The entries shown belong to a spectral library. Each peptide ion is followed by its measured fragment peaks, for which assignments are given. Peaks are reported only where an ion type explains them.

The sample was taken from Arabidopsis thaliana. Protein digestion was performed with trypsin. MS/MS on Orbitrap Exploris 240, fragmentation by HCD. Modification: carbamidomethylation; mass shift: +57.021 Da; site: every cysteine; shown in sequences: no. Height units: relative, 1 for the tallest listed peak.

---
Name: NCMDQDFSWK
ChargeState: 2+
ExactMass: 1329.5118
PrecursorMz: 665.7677
mzs: [120.081, 129.103, 130.087, 133.043, 147.113, 159.092, 247.086, 258.054, 275.082, 333.193, 420.225, 567.295, 682.322, 793.355, 810.380, 925.409, 1056.448]
intensities: [0.386, 0.406, 0.271, 0.226, 0.701, 0.313, 0.263, 0.227, 0.947, 0.396, 0.510, 0.378, 0.277, 0.237, 0.364, 1.000, 0.919]
annotation: ["imm(F)", "y1-H2O", "y1-NH3", "imm(C(cam))", "y1", "imm(W)", "a2", "b2-NH3", "b2", "y2", "y3", "y4", "y5", "y6-NH3", "y6", "y7", "y8"]
Confidence: high